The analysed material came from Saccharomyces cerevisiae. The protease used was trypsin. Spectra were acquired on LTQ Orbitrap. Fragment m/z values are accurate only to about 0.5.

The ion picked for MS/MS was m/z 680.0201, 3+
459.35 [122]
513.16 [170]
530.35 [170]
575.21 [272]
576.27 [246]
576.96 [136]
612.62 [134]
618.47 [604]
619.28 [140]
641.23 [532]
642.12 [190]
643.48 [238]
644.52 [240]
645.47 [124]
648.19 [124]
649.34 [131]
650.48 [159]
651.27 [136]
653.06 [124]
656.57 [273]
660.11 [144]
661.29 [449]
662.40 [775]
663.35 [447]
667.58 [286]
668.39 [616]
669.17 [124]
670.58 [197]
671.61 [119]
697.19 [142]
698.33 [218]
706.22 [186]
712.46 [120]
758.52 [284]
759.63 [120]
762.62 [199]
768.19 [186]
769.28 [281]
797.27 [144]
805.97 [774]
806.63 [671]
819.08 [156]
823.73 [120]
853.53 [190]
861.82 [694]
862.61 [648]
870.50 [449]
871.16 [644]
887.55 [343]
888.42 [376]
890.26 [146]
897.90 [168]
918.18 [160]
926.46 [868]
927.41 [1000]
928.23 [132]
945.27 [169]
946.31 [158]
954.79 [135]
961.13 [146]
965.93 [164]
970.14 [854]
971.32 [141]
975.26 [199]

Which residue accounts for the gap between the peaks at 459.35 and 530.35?
The distance between the peaks is 71.00, which fits the residue mass of alanine (A), 71.04.

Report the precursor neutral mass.
M = (m/z − 1.00728) × 3 = 2037.038 Da.

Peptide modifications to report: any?
Modifications to report: none.

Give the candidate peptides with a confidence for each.
ANLESLEKEHEDLAAQLK
Probability: 99%
Competing matches: -

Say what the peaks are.
459.35: y4; 530.35: y5; 618.47: y16(3+); 641.23: b11(2+) or y11(2+); 643.48: y6; 698.33: b12(2+); 706.22: y12(2+); 758.52: y7; 759.63: y7 isotope; 762.62: y13(2+); 805.97: y14(2+); 870.50: y15(2+); 887.55: y8; 890.26: b16(2+); 927.41: y16(2+)